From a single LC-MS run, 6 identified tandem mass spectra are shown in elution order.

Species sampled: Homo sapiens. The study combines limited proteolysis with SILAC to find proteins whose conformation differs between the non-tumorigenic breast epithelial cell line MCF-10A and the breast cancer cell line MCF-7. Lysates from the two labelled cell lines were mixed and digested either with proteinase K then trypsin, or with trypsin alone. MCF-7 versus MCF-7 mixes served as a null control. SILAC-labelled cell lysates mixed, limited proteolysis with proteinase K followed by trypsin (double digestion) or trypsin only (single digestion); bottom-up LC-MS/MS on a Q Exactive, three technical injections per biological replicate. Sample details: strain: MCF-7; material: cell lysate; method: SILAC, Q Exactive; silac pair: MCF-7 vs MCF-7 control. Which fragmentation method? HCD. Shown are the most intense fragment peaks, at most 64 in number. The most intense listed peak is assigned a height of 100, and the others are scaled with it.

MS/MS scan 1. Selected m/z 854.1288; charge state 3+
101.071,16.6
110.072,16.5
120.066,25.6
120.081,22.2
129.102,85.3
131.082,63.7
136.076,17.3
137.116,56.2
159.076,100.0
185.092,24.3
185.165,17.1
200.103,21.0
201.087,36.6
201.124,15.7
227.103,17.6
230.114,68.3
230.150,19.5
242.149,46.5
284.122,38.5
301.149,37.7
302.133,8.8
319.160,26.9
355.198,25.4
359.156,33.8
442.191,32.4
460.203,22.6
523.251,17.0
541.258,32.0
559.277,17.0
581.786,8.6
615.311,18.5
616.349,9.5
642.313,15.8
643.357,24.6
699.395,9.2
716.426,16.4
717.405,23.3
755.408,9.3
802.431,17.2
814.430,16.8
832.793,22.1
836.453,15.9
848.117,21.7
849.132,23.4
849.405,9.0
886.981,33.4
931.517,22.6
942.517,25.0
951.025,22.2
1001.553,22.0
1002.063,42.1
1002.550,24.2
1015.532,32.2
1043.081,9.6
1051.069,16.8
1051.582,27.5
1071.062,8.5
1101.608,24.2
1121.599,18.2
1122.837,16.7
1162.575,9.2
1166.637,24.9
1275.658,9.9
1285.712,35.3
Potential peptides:
#1 SAAETVTKGGIM(ox)LPEKSQGKVLQAT, 99%
Explained intensity: 67%
Backbone bonds with an ion: 14 of 24
Protein match: 10 kDa heat shock protein, mitochondrial (HSPE1, P61604)
Measured neutral mass: 2559.365 Da
Matched peaks:
101.071,16.6 (imm(Q))
110.072,16.5 (?)
120.066,25.6 (y(1))
120.081,22.2 (?)
129.102,85.3 (?)
131.082,63.7 (a(2))
136.076,17.3 (?)
137.116,56.2 (?)
159.076,100.0 (b(2))
185.092,24.3 (?)
185.165,17.1 (?)
200.103,21.0 (internal-QA)
201.087,36.6 (internal-AE)
201.124,15.7 (internal-TV)
227.103,17.6 (internal-PE)
230.114,68.3 (b(3))
230.150,19.5 (internal-TK)
242.149,46.5 (internal-LQ)
284.122,38.5 (?)
301.149,37.7 (y(3)-H2O)
302.133,8.8 (y(3)-NH3)
319.160,26.9 (y(3))
355.198,25.4 (internal-PEK)
359.156,33.8 (b(4))
442.191,32.4 (b(5)-H2O)
460.203,22.6 (b(5))
523.251,17.0 (?)
541.258,32.0 (b(6)-H2O)
559.277,17.0 (b(6))
581.786,8.6 (b(12)^2)
615.311,18.5 (?)
616.349,9.5 (?)
642.313,15.8 (b(7)-H2O)
643.357,24.6 (y(12)^2)
699.395,9.2 (y(7)-NH3)
716.426,16.4 (y(7))
717.405,23.3 (?)
755.408,9.3 (?)
802.431,17.2 (?)
814.430,16.8 (?)
832.793,22.1 (parent-CH4SO^3)
836.453,15.9 (?)
848.117,21.7 (parent-H2O^3)
849.132,23.4 (?)
849.405,9.0 (?)
886.981,33.4 (y(17)^2)
931.517,22.6 (y(9))
942.517,25.0 (y(18)-NH3^2)
951.025,22.2 (y(18)^2)
1001.553,22.0 (y(19)^2)
1002.063,42.1 (y(19)^2+i)
1002.550,24.2 (?)
1015.532,32.2 (b(11))
1043.081,9.6 (?)
1051.069,16.8 (y(20)^2)
1051.582,27.5 (?)
1071.062,8.5 (?)
1101.608,24.2 (y(21)^2)
1121.599,18.2 (b(22)^2)
1122.837,16.7 (?)
1162.575,9.2 (b(12))
1166.637,24.9 (?)
1275.658,9.9 (b(13))
1285.712,35.3 (y(12))

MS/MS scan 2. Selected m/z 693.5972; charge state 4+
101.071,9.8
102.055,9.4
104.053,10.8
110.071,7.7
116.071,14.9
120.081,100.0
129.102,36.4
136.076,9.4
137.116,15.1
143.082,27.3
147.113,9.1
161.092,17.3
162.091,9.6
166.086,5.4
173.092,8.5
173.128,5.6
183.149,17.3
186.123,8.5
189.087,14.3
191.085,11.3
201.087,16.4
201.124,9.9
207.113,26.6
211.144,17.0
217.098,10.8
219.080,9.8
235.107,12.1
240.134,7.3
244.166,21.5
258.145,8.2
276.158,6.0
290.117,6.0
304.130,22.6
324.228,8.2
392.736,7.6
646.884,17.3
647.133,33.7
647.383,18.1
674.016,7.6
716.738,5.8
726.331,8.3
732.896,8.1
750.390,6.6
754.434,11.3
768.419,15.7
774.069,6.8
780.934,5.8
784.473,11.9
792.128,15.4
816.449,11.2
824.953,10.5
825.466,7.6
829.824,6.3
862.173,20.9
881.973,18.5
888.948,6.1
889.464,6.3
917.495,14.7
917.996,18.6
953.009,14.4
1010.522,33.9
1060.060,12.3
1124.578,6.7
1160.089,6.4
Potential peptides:
#1 FSSMAEVDAAMAARPHSIDGRVVEPK, 99%
Explained intensity: 59%
Backbone bonds with an ion: 13 of 25
Protein match: Heterogeneous nuclear ribonucleoproteins A2/B1 (HNRNPA2B1, P22626)
Measured neutral mass: 2770.360 Da
Matched peaks:
101.071,9.8 (?)
102.055,9.4 (imm(E))
104.053,10.8 (imm(M))
110.071,7.7 (imm(H))
116.071,14.9 (?)
120.081,100.0 (imm(F))
129.102,36.4 (y(1)-H2O)
136.076,9.4 (?)
137.116,15.1 (?)
143.082,27.3 (internal-AA)
147.113,9.1 (y(1))
161.092,17.3 (?)
162.091,9.6 (?)
166.086,5.4 (?)
173.092,8.5 (internal-AE-CO)
173.128,5.6 (internal-SI-CO)
183.149,17.3 (?)
186.123,8.5 (?)
189.087,14.3 (?)
191.085,11.3 (internal-SM-CO)
201.087,16.4 (internal-AE)
201.124,9.9 (internal-SI)
207.113,26.6 (a(2))
211.144,17.0 (?)
217.098,10.8 (b(2)-H2O)
219.080,9.8 (internal-SM)
235.107,12.1 (b(2))
240.134,7.3 (?)
244.166,21.5 (y(2))
258.145,8.2 (?)
276.158,6.0 (?)
290.117,6.0 (internal-SMA)
304.130,22.6 (b(3)-H2O)
324.228,8.2 (?)
392.736,7.6 (y(7)^2)
646.884,17.3 (?)
647.133,33.7 (?)
647.383,18.1 (?)
674.016,7.6 (y(19)^3)
716.738,5.8 (?)
726.331,8.3 (?)
732.896,8.1 (?)
750.390,6.6 (?)
754.434,11.3 (?)
768.419,15.7 (?)
774.069,6.8 (?)
780.934,5.8 (y(14)^2)
784.473,11.9 (y(7))
792.128,15.4 (?)
816.449,11.2 (y(15)^2)
824.953,10.5 (?)
825.466,7.6 (?)
829.824,6.3 (?)
862.173,20.9 (?)
881.973,18.5 (y(16)^2)
888.948,6.1 (?)
889.464,6.3 (?)
917.495,14.7 (y(17)^2)
917.996,18.6 (y(17)^2+i)
953.009,14.4 (y(18)^2)
1010.522,33.9 (y(19)^2)
1060.060,12.3 (y(20)^2)
1124.578,6.7 (y(21)^2)
1160.089,6.4 (y(22)^2)

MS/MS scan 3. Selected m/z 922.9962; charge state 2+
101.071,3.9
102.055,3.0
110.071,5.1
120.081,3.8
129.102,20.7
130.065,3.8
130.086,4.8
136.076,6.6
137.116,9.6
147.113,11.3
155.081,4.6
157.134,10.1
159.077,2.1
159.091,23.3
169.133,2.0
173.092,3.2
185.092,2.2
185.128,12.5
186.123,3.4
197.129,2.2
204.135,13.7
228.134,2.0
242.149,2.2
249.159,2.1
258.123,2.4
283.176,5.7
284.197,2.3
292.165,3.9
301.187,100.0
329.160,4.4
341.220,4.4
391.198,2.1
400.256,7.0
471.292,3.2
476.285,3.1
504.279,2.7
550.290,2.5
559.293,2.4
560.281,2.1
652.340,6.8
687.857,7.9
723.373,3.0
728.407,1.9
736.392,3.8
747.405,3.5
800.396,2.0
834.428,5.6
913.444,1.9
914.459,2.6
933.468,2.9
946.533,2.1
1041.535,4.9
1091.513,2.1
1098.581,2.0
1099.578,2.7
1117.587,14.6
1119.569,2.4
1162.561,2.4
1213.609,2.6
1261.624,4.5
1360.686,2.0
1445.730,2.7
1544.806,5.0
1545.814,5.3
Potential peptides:
#1 AIVGYKDSPSVWAAVPGK, 99%
Explained intensity: 82%
Backbone bonds with an ion: 14 of 17
Protein match: Profilin-1 (PFN1, P07737)
Measured neutral mass: 1843.978 Da
Matched peaks:
101.071,3.9 (?)
102.055,3.0 (?)
110.071,5.1 (?)
120.081,3.8 (?)
129.102,20.7 (y(1)-H2O)
130.065,3.8 (?)
130.086,4.8 (y(1)-NH3)
136.076,6.6 (imm(Y))
137.116,9.6 (?)
147.113,11.3 (y(1))
155.081,4.6 (internal-PG)
157.134,10.1 (a(2))
159.077,2.1 (?)
159.091,23.3 (imm(W))
169.133,2.0 (internal-VP-CO)
173.092,3.2 (?)
185.092,2.2 (internal-SP)
185.128,12.5 (b(2))
186.123,3.4 (y(2)-H2O)
197.129,2.2 (internal-VP)
204.135,13.7 (y(2))
228.134,2.0 (?)
242.149,2.2 (internal-AAV)
249.159,2.1 (?)
258.123,2.4 (internal-WA)
283.176,5.7 (y(3)-H2O)
284.197,2.3 (b(3))
292.165,3.9 (internal-YK)
301.187,100.0 (y(3))
329.160,4.4 (internal-WAA)
341.220,4.4 (b(4))
391.198,2.1 (?)
400.256,7.0 (y(4))
471.292,3.2 (y(5))
476.285,3.1 (a(5))
504.279,2.7 (b(5))
550.290,2.5 (b(11)-H2O^2)
559.293,2.4 (b(11)^2)
560.281,2.1 (?)
652.340,6.8 (b(12)^2)
687.857,7.9 (b(13)^2)
723.373,3.0 (b(14)^2)
728.407,1.9 (y(7))
736.392,3.8 (?)
747.405,3.5 (b(7))
800.396,2.0 (?)
834.428,5.6 (b(8))
913.444,1.9 (?)
914.459,2.6 (b(9)-NH3)
933.468,2.9 (?)
946.533,2.1 (?)
1041.535,4.9 (?)
1091.513,2.1 (?)
1098.581,2.0 (y(11))
1099.578,2.7 (b(11)-H2O)
1117.587,14.6 (b(11))
1119.569,2.4 (?)
1162.561,2.4 (?)
1213.609,2.6 (y(12))
1261.624,4.5 (?)
1360.686,2.0 (?)
1445.730,2.7 (b(14))
1544.806,5.0 (b(15))
1545.814,5.3 (b(15)+i)

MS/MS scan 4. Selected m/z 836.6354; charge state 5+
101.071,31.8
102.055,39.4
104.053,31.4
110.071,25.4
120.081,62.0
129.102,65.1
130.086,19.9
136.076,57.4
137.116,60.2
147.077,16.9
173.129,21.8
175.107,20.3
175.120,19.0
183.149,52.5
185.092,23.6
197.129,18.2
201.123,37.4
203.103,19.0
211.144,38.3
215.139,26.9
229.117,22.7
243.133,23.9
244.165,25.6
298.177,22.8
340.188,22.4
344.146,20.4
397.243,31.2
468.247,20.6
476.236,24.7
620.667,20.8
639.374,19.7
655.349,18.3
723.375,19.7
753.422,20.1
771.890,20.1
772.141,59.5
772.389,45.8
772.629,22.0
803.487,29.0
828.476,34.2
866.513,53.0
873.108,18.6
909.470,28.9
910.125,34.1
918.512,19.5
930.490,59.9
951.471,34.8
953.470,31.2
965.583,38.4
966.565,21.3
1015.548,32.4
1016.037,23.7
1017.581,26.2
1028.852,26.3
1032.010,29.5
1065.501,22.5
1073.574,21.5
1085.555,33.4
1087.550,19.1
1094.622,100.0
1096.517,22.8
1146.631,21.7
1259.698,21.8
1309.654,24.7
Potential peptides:
#1 TTTPRPVIVEPLEQLDDEDGLPEKLAQKNPMYQKER picked at isotope +1, 85%
Explained intensity: 39%
Backbone bonds with an ion: 12 of 35
Protein match: Splicing factor, proline- and glutamine-rich (SFPQ, P23246)
Measured neutral mass: 4178.141 Da (M+1 peak)
Matched peaks:
101.071,31.8 (imm(Q))
102.055,39.4 (imm(E))
104.053,31.4 (imm(M))
110.071,25.4 (?)
120.081,62.0 (?)
129.102,65.1 (?)
130.086,19.9 (?)
136.076,57.4 (imm(Y))
137.116,60.2 (?)
147.077,16.9 (?)
173.129,21.8 (?)
175.107,20.3 (a(2))
175.120,19.0 (y(1))
183.149,52.5 (?)
185.092,23.6 (b(2)-H2O)
197.129,18.2 (?)
201.123,37.4 (?)
203.103,19.0 (b(2))
211.144,38.3 (?)
215.139,26.9 (?)
229.117,22.7 (?)
243.133,23.9 (?)
244.165,25.6 (?)
298.177,22.8 (?)
340.188,22.4 (internal-EPL)
344.146,20.4 (internal-LDD)
397.243,31.2 (?)
468.247,20.6 (internal-PLEQ)
476.236,24.7 (y(7)^2)
620.667,20.8 (y(15)^3)
639.374,19.7 (?)
655.349,18.3 (?)
723.375,19.7 (y(5))
753.422,20.1 (b(7))
771.890,20.1 (?)
772.141,59.5 (?)
772.389,45.8 (?)
772.629,22.0 (?)
803.487,29.0 (?)
828.476,34.2 (?)
866.513,53.0 (b(8))
873.108,18.6 (y(22)^3)
909.470,28.9 (?)
910.125,34.1 (?)
918.512,19.5 (?)
930.490,59.9 (y(15)^2)
951.471,34.8 (y(7))
953.470,31.2 (?)
965.583,38.4 (b(9))
966.565,21.3 (?)
1015.548,32.4 (y(17)^2)
1016.037,23.7 (?)
1017.581,26.2 (?)
1028.852,26.3 (y(26)^3)
1032.010,29.5 (?)
1065.501,22.5 (y(8))
1073.574,21.5 (?)
1085.555,33.4 (?)
1087.550,19.1 (?)
1094.622,100.0 (b(10))
1096.517,22.8 (?)
1146.631,21.7 (?)
1259.698,21.8 (?)
1309.654,24.7 (?)

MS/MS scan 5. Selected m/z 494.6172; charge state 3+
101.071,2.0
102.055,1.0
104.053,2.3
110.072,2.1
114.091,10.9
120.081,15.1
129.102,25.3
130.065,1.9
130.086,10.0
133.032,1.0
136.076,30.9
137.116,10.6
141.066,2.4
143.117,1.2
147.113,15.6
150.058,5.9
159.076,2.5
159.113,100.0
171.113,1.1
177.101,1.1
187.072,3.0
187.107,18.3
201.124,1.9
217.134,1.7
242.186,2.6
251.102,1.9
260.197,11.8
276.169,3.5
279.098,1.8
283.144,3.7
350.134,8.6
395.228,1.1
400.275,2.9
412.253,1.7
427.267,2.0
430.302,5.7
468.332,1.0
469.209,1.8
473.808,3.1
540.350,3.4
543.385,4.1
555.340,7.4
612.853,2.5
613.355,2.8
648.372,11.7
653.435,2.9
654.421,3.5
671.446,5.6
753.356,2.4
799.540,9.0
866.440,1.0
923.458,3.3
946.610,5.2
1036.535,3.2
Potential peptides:
#1 SVADYFKQIGIIK, 99%
Explained intensity: 83%
Backbone bonds with an ion: 10 of 12
Protein match: RNA-binding protein FUS (FUS, P35637)
Measured neutral mass: 1480.830 Da
Matched peaks:
101.071,2.0 (imm(Q))
102.055,1.0 (?)
104.053,2.3 (?)
110.072,2.1 (?)
114.091,10.9 (?)
120.081,15.1 (imm(F))
129.102,25.3 (y(1)-H2O)
130.065,1.9 (?)
130.086,10.0 (y(1)-NH3)
133.032,1.0 (?)
136.076,30.9 (imm(Y))
137.116,10.6 (?)
141.066,2.4 (?)
143.117,1.2 (internal-VA-CO)
147.113,15.6 (y(1))
150.058,5.9 (?)
159.076,2.5 (internal-AD-CO)
159.113,100.0 (a(2))
171.113,1.1 (internal-VA)
177.101,1.1 (?)
187.072,3.0 (internal-AD)
187.107,18.3 (b(2))
201.124,1.9 (?)
217.134,1.7 (?)
242.186,2.6 (y(2)-H2O)
251.102,1.9 (internal-DY-CO)
260.197,11.8 (y(2))
276.169,3.5 (internal-FK)
279.098,1.8 (internal-DY)
283.144,3.7 (?)
350.134,8.6 (internal-ADY)
395.228,1.1 (?)
400.275,2.9 (y(7)^2)
412.253,1.7 (internal-QIGI)
427.267,2.0 (internal-KQIG)
430.302,5.7 (y(4))
468.332,1.0 (?)
469.209,1.8 (?)
473.808,3.1 (y(8)^2)
540.350,3.4 (?)
543.385,4.1 (y(5))
555.340,7.4 (y(9)^2)
612.853,2.5 (y(10)^2)
613.355,2.8 (y(10)^2+i)
648.372,11.7 (y(11)^2)
653.435,2.9 (?)
654.421,3.5 (y(6)-NH3)
671.446,5.6 (y(6))
753.356,2.4 (?)
799.540,9.0 (y(7))
866.440,1.0 (?)
923.458,3.3 (?)
946.610,5.2 (y(8))
1036.535,3.2 (?)

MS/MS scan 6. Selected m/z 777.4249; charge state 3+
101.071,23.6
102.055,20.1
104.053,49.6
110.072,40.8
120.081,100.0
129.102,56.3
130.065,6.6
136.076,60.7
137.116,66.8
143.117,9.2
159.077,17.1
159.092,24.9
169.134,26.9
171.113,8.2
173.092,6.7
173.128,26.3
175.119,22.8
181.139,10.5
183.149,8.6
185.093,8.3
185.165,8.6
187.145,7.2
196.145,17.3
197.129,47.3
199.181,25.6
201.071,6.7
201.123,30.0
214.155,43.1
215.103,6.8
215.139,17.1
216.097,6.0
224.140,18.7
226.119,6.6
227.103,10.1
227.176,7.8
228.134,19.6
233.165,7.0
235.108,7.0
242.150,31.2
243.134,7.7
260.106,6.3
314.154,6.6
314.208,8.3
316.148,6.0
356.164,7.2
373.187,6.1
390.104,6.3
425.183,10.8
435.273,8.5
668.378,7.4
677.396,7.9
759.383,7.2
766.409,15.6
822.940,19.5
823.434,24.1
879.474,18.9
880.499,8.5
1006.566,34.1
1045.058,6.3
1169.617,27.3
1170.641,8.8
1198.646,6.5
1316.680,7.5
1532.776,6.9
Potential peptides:
#1 QLMSLIINTFYSNKEIFLR, 99%
Explained intensity: 57%
Backbone bonds with an ion: 11 of 18
Measured neutral mass: 2329.253 Da
Matched peaks:
101.071,23.6 (a(1))
102.055,20.1 (imm(E))
104.053,49.6 (imm(M))
110.072,40.8 (?)
120.081,100.0 (imm(F))
129.102,56.3 (?)
130.065,6.6 (?)
136.076,60.7 (imm(Y))
137.116,66.8 (?)
143.117,9.2 (?)
159.077,17.1 (?)
159.092,24.9 (?)
169.134,26.9 (?)
171.113,8.2 (?)
173.092,6.7 (?)
173.128,26.3 (internal-SL-CO)
175.119,22.8 (y(1))
181.139,10.5 (?)
183.149,8.6 (?)
185.093,8.3 (?)
185.165,8.6 (?)
187.145,7.2 (?)
196.145,17.3 (?)
197.129,47.3 (?)
199.181,25.6 (internal-LI-CO)
201.071,6.7 (?)
201.123,30.0 (internal-SL)
214.155,43.1 (a(2))
215.103,6.8 (?)
215.139,17.1 (internal-EI-CO)
216.097,6.0 (internal-NT)
224.140,18.7 (b(2)-H2O)
226.119,6.6 (?)
227.103,10.1 (?)
227.176,7.8 (internal-LI)
228.134,19.6 (internal-IN)
233.165,7.0 (?)
235.108,7.0 (?)
242.150,31.2 (b(2))
243.134,7.7 (internal-EI)
260.106,6.3 (?)
314.154,6.6 (?)
314.208,8.3 (internal-SLI)
316.148,6.0 (?)
356.164,7.2 (b(3)-NH3)
373.187,6.1 (b(3))
390.104,6.3 (?)
425.183,10.8 (?)
435.273,8.5 (y(3))
668.378,7.4 (b(6)-H2O)
677.396,7.9 (y(5))
759.383,7.2 (?)
766.409,15.6 (y(12)^2)
822.940,19.5 (y(13)^2)
823.434,24.1 (?)
879.474,18.9 (y(14)^2)
880.499,8.5 (?)
1006.566,34.1 (y(8))
1045.058,6.3 (y(17)^2)
1169.617,27.3 (y(9))
1170.641,8.8 (?)
1198.646,6.5 (?)
1316.680,7.5 (y(10))
1532.776,6.9 (?)